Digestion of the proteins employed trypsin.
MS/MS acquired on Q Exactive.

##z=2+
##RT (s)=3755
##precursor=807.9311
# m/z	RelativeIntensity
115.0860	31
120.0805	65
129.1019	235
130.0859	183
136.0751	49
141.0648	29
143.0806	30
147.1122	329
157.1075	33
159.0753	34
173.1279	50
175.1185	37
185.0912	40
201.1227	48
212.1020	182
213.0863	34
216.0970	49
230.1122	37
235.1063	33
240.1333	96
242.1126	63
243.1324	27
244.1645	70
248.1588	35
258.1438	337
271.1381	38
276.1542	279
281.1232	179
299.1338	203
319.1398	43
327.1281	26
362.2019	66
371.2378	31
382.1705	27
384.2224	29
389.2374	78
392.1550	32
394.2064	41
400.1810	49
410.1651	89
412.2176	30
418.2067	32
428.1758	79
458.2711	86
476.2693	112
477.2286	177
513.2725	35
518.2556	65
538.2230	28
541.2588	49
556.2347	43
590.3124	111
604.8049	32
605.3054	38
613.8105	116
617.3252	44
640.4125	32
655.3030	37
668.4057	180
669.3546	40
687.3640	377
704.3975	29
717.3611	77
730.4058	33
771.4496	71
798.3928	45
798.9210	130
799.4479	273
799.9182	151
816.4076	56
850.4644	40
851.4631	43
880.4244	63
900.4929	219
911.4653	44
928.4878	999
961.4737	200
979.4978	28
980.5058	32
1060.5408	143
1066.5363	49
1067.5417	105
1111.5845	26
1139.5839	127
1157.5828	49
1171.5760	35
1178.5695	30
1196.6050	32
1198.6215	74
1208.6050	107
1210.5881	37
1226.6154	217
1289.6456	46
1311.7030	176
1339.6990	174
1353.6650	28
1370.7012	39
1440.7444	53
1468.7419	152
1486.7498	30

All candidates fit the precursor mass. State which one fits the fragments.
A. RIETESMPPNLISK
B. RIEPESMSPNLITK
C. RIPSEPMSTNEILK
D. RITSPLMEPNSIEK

Answer: D

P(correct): 0.99
Assigned peaks: 129.10 [y1-H2O] | 130.09 [y1-NH3] | 147.11 [y1] | 173.13 [SI-CO internal] | 185.09 [SP internal] | 201.12 [SI internal] | 212.10 [PN internal] | 243.13 [IE internal] | 258.14 [y2-H2O] | 276.15 [y2] | 281.12 [PNS-H2O internal] | 299.13 [PNS internal] | 371.24 [b3] | 389.24 [y3] | 412.22 [PNSI internal] | 428.18 [EPNS internal] | 458.27 [b4] | 476.27 [y4] | 513.27 [b9 2+] | 541.26 [PNSIE internal] | 590.31 [y5] | 604.80 [b11-H2O 2+] | 605.31 [b11-H2O 2+ isotope] | 613.81 [b11 2+] | 640.41 [a6] | 668.41 [b6] | 669.35 [y6-H2O] | 687.36 [y6] | 771.45 [a7] | 798.39 [y7-H2O] | 798.92 [parent-H2O 2+] | 799.45 [b7] | 816.41 [y7] | 900.49 [a8] | 911.47 [b8-NH3] | 928.49 [b8] | 1111.58 [a10] | 1139.58 [b10] | 1157.58 [y10] | 1198.62 [a11] | 1208.61 [b11-H2O] | 1226.62 [b11] | 1311.70 [a12] | 1339.70 [b12] | 1440.74 [y13-H2O] | 1468.74 [b13]